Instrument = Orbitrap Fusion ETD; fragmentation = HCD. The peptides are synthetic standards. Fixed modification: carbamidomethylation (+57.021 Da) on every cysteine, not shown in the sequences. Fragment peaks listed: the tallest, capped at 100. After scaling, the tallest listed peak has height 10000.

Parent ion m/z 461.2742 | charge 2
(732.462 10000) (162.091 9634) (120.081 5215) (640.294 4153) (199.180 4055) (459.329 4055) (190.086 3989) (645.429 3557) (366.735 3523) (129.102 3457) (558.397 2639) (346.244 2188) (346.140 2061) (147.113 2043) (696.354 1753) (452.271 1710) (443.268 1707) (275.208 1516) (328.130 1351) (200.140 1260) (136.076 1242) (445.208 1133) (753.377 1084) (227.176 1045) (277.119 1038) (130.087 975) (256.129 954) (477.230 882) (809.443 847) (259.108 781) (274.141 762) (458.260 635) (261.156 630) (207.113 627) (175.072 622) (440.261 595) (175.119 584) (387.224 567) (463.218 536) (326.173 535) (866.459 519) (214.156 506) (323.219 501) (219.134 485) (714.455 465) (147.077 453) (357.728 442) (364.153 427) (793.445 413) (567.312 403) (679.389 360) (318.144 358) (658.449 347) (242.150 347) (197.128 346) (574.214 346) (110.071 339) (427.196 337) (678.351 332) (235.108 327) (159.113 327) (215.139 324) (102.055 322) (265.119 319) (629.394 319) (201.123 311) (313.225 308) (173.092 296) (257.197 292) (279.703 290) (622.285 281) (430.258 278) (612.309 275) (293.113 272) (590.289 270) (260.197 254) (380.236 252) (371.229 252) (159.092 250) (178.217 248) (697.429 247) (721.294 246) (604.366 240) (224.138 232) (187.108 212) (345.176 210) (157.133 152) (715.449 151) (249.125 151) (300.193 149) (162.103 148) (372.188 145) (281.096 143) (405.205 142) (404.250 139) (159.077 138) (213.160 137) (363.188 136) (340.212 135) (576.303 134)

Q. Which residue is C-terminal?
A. Lysine, K.

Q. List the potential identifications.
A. [Acetyl]-FSSVIAKK
Confidence: 90%

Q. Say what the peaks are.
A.
m/z 147.113: y1
m/z 275.208: y2
m/z 346.244: y3
m/z 459.329: y4
m/z 558.397: y5
m/z 279.703: y5^2
m/z 645.429: y6
m/z 323.219: y6^2
m/z 732.462: y7
m/z 366.735: y7^2
m/z 190.086: b1
m/z 277.119: b2
m/z 364.153: b3
m/z 463.218: b4
m/z 576.303: b5
m/z 129.102: y1-H2O
m/z 130.087: y1-NH3
m/z 257.197: y2-H2O
m/z 714.455: y7-H2O
m/z 357.728: y7-H2O^2
m/z 259.108: b2-H2O
m/z 346.140: b3-H2O
m/z 445.208: b4-H2O
m/z 162.091: a1
m/z 249.125: a2
m/z 452.271: p-H2O^2
m/z 147.077: SS-CO internal
m/z 159.113: SV-CO internal
m/z 175.072: SS internal
m/z 187.108: SV internal
m/z 200.140: AK internal
m/z 213.160: VI internal
m/z 256.129: SSV-H2O internal
m/z 274.141: SSV internal
m/z 300.193: SVI internal
m/z 313.225: IAK internal
m/z 371.229: SVIA internal
m/z 387.224: SSVI internal
m/z 120.081: imm. F